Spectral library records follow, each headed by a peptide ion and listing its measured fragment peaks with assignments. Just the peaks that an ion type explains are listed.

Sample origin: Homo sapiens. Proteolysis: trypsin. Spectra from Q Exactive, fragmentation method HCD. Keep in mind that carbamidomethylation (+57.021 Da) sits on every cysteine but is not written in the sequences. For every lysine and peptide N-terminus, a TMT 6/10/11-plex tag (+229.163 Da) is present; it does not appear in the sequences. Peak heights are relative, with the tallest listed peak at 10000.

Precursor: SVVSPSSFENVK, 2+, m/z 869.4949
230.170:10000[whole tag] 289.207:1300[a1] 317.202:5752[b1] 376.276:5322[y1] 388.276:3433[a2] 398.260:729[b2-H2O]
416.271:7822[b2] 475.345:1722[y2] 487.345:1389[a3] 515.340:5669[b3] 574.377:989[a4] 584.361:834[b4-H2O]
589.388:2429[y3] 602.372:4219[b4] 718.431:1152[y4] 848.479:3850[y5-NH3] 865.500:692[y5] 873.490:689[b7]
1136.615:1498[y8] 1223.647:815[y9]
Conf.: 99%

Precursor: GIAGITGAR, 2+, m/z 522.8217
158.093:3408[y1-NH3] 175.119:9460[y1] 229.130:1492[y2-NH3] 230.170:5229[whole tag] 286.151:2418[y3-NH3] 287.192:2682[b1]
303.178:1100[y3] 372.281:2608[a2] 387.199:1850[y4-NH3] 400.277:3005[b2] 471.314:2220[b3] 513.817:1987[precursor-H2O^2]
528.335:10000[b4] 574.331:1864[y6] 613.425:3089[a5] 641.420:5253[b5] 645.369:3639[y7] 742.468:2453[b6]
758.453:1418[y8] 799.489:3630[b7] 870.527:1110[b8]
Conf.: 99%

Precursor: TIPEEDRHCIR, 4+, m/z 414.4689
110.071:1199[imm(H)] 158.093:557[y1-NH3] 175.119:3506[y1] 199.108:997[int PE-CO] 227.103:526[int PE] 230.170:4668[whole tag]
288.203:979[y2] 293.150:1091[y4^2] 303.223:3503[a1] 331.218:10000[b1] 362.687:746[y5-NH3^2] 371.201:2452[y5^2]
416.308:2123[a2] 426.293:669[b2-H2O] 428.714:820[y6^2] 444.303:4114[b2] 448.234:2563[y3] 484.230:744[y7-H2O^2]
493.236:2466[y7^2] 548.753:1058[y8-H2O^2] 549.246:501[y8-NH3^2] 557.757:2622[y8^2] 568.268:499[y4-NH3] 585.294:2065[y4]
606.285:1277[y9^2] 724.367:522[y5-NH3]
Conf.: 99%